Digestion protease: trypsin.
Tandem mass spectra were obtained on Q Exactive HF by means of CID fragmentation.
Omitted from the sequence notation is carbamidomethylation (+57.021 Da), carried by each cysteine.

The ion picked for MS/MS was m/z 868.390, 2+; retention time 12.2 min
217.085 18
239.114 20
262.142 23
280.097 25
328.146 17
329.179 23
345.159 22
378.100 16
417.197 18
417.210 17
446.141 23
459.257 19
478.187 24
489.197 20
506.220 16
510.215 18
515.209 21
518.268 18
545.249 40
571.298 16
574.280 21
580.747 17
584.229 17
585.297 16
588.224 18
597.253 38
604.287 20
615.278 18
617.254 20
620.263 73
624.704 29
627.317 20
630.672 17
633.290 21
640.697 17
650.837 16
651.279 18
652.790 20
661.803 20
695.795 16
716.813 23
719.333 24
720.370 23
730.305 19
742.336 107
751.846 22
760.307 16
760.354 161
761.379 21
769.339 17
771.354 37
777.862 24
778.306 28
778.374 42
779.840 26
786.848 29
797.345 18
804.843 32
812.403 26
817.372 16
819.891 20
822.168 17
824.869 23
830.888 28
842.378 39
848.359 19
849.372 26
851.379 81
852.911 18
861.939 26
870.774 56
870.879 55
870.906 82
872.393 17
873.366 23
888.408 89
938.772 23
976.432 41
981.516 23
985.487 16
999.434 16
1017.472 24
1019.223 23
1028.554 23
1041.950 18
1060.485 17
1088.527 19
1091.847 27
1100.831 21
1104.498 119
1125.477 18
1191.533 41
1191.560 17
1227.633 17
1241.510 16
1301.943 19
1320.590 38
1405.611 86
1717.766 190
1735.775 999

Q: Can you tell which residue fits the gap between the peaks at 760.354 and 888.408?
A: Subtraction gives 128.054, which matches the residue mass of glutamine (Q) (128.059).

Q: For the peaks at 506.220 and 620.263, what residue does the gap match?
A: Taking the difference yields 114.043, in agreement with asparagine (N), residue mass 114.043.

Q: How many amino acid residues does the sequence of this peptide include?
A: A total of 15 residues.

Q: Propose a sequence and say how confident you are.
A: SELSQSQQEVNEDSR [firm]

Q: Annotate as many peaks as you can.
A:
- 1735.775: precursor
- 760.354: b_7
- 1104.498: y_9
- 742.336: b_7-H2O
- 888.408: b_8
- 620.263: y_5
- 976.432: y_8
- 1191.533: y_10
- 545.249: b_5
- 719.333: y_6
- 824.869: y_14^2
- 751.846: y_13-NH3^2
- 489.197: y_4-NH3
- 848.359: y_7
- 417.197: b_4
- 217.085: b_2
- 651.279: y_11-H2O^2
- 506.220: y_4
- 999.434: b_9-H2O

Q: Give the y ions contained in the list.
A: y4, y5, y6, y7, y8, y9, y10 and y14.